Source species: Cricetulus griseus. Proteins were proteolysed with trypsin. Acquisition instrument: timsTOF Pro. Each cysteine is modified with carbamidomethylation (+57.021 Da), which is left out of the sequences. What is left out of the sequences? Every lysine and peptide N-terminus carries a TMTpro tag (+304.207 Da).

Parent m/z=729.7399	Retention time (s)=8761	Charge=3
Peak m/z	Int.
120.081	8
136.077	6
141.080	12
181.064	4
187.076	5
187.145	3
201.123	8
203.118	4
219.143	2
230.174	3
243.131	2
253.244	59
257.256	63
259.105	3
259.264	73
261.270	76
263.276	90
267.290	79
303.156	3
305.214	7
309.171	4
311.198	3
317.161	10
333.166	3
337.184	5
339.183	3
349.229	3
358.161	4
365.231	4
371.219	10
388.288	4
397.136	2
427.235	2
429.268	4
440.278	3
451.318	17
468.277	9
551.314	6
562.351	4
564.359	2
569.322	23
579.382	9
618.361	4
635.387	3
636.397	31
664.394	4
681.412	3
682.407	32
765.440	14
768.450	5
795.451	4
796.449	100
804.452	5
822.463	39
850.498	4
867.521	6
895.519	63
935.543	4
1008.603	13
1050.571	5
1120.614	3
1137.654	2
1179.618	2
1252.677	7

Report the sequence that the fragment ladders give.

Given a precursor m/z of 729.7399 and a charge of 3+, the neutral mass equals 2186.198 Da.

The y-ion series, read from the C-terminus, with a start of 19.018 (water plus a proton):
y1 451.318: +432.300 = K(+304.21)
y2 579.382: +128.064 = Q
y3 636.397: +57.015 = G
y4 765.440: +129.043 = E
y5 822.463: +57.023 = G
y6 935.543: +113.080 = L/I
y7 1050.571: +115.028 = D
y8 1179.618: +129.047 = E
Step from the final y ion to the whole peptide (MH+): 1007.59 = an open gap

b ladder (N-terminus first), start = proton (1.007):
b1 468.277: +467.270 = Y with the terminal +304.21
b2 569.322: +101.045 = T
b3 682.407: +113.085 = L/I
b4 796.449: +114.042 = N
b5 895.519: +99.070 = V
b6 1008.603: +113.084 = L/I
b7 1137.654: +129.051 = E
b8 1252.677: +115.023 = D

Match: YTLNVLEDLGEGQK, calculated mass 2186.208 Da. The mass differences alone cannot distinguish L from I.

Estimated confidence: 0.99
Peak identities: immonium Y = 136.077; internal LE = 243.131; tag ion = 305.214; internal LED = 358.161; a1 = 440.278; y1 = 451.318; b1 = 468.277; b2-H2O = 551.314; y2-NH3 = 562.351; b2 = 569.322; y2 = 579.382; y3 = 636.397; b3-H2O = 664.394; b3 = 682.407; y4 = 765.440; a4 = 768.450; b4 = 796.449; y5-H2O = 804.452; y5 = 822.463; a5 = 867.521; b5 = 895.519; y6 = 935.543; b6 = 1008.603; y7 = 1050.571; b7-NH3 = 1120.614; b7 = 1137.654; y8 = 1179.618; b8 = 1252.677